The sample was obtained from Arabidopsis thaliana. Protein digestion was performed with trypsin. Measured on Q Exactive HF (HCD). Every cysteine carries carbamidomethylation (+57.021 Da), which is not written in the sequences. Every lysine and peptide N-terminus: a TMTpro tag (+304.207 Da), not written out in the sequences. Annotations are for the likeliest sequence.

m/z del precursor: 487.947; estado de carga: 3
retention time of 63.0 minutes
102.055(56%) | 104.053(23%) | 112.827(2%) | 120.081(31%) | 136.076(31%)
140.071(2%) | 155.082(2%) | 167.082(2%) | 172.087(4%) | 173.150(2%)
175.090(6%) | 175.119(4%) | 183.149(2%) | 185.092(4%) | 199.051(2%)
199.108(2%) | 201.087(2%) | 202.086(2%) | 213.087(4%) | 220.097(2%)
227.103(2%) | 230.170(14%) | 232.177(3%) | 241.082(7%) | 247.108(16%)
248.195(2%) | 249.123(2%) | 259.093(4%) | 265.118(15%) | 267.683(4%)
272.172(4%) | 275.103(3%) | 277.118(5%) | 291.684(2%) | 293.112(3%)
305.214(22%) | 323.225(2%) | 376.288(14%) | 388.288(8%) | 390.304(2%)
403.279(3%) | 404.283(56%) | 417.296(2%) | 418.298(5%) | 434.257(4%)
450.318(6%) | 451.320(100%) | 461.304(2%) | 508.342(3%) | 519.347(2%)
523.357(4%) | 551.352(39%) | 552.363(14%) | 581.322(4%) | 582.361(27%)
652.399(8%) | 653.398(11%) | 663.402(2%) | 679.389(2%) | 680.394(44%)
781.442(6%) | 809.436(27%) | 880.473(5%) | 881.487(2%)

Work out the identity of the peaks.
451.320: y1; 102.055: immonium E; 404.283: b1; 680.394: b3; 551.352: b2; 120.081: immonium F; 582.361: y2; 809.436: b4; 104.053: immonium M; 305.214: tag ion; 376.288: a1; 653.398: y3; 652.399: a3; 241.082: internal-EE-H2O; 781.442: a4; 880.473: b5; 277.118: internal-FE; 259.093: internal-EE; 523.357: a2; 201.087: internal-EA; 291.684: y2^2; 249.123: internal-FE-CO

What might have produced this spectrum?
VFEEAMK
Certainty: 98%
Alternative assignments: none found

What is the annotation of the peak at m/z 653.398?
Peak m/z 653.398 -> y3: the last 3 residues (AMK), charge 1+.

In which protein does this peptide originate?
Uroporphyrinogen-III synthase, chloroplastic (UROS, O48721), residues 154 to 160; it is shared, with other genes numbering 2.

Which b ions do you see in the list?
b1, b2, b3, b4 and b5.